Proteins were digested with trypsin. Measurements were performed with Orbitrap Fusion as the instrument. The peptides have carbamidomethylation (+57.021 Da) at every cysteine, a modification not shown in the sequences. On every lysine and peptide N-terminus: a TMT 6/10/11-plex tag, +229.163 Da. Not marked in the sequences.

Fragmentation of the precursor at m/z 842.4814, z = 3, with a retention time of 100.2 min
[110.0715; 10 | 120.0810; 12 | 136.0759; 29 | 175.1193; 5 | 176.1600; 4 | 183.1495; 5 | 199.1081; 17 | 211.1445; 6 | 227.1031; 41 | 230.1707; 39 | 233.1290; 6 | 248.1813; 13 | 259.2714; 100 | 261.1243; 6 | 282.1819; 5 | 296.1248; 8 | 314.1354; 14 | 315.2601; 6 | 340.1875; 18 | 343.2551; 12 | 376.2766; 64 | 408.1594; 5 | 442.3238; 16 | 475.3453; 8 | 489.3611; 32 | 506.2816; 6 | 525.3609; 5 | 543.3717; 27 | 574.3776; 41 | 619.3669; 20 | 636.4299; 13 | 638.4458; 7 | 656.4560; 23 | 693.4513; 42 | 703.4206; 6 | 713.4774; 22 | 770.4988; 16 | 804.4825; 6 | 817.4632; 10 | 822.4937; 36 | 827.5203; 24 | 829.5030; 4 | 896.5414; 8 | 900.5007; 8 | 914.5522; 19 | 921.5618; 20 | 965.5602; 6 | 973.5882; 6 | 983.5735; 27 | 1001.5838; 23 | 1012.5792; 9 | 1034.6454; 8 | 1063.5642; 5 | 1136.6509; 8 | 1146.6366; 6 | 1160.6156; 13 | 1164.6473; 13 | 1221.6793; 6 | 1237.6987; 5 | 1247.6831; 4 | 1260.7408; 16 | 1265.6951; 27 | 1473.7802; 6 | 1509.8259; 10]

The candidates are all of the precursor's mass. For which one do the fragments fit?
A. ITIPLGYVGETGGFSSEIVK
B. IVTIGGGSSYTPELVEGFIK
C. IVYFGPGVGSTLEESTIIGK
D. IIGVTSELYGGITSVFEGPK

The answer is B. Ion types: b and y; matched: 3 for A, 19 for B, 3 for C and 3 for D.

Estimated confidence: 0.99
Annotated peaks: 120.0810 -> imm. F, 136.0759 -> imm. Y, 199.1081 -> internal TP, 227.1031 -> internal PE, 230.1707 -> intact tag, 315.2601 -> a1, 340.1875 -> internal PEL, 343.2551 -> b1, 376.2766 -> y1, 442.3238 -> b2, 489.3611 -> y2, 525.3609 -> b3-H2O, 543.3717 -> b3, 636.4299 -> y3, 638.4458 -> b4-H2O, 656.4560 -> b4, 693.4513 -> y4, 713.4774 -> b5, 770.4988 -> b6, 804.4825 -> y5-H2O, 822.4937 -> y5, 827.5203 -> b7, 896.5414 -> b8-H2O, 914.5522 -> b8, 921.5618 -> y6, 973.5882 -> a9, 983.5735 -> b9-H2O, 1001.5838 -> b9, 1034.6454 -> y7, 1136.6509 -> a10, 1146.6366 -> b10-H2O, 1164.6473 -> b10, 1237.6987 -> a11, 1247.6831 -> b11-H2O, 1260.7408 -> y9, 1265.6951 -> b11, 1473.7802 -> b13-H2O